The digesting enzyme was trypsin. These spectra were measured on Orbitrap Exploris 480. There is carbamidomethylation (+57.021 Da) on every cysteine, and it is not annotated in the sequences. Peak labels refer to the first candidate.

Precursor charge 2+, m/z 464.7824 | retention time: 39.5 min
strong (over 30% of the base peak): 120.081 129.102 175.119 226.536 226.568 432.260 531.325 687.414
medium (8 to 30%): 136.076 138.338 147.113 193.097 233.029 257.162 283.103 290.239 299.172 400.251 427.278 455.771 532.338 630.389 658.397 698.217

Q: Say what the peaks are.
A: 175.119 = y1, 432.260 = y4, 531.325 = y5, 630.389 = y6, 687.414 = y7, 299.172 = b4, 257.162 = y5-H2O++

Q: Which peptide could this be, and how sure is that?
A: GAIGVVISGR, 99%